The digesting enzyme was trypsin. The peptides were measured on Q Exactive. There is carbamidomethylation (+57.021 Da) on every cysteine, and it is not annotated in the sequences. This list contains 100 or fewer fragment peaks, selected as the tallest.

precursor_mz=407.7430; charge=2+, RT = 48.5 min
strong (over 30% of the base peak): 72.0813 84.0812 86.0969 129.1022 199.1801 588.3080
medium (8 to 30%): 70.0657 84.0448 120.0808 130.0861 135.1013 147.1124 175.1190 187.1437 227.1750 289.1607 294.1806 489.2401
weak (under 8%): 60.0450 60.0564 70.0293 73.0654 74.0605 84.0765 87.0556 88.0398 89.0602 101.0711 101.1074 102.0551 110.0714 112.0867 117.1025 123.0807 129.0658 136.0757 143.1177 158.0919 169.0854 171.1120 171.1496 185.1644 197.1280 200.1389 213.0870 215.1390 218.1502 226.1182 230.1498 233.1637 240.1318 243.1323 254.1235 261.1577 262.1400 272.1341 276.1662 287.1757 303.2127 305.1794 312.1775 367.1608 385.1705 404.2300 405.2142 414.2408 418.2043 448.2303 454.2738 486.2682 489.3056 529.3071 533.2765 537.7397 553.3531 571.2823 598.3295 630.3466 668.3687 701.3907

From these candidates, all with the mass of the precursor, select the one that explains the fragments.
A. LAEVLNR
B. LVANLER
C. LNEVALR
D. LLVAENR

Answer D: LLVAENR. Matched b and y ions by option: 4 for A, 2 for B, 3 for C and 7 for D.

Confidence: secure
Peak assignments: imm V at 72.0813, imm E-H2O at 84.0448, imm L/I at 86.0969, imm N at 87.0556, imm E at 102.0551, imm R-NH3 at 112.0867, int. VA-CO at 143.1177, y1-NH3 at 158.0919, int. VA at 171.1120, y1 at 175.1190, a2 at 199.1801, b2 at 227.1750, y2-NH3 at 272.1341, y2 at 289.1607, y3 at 418.2043, y4 at 489.2401, y5-NH3 at 571.2823, y5 at 588.3080, y6 at 701.3907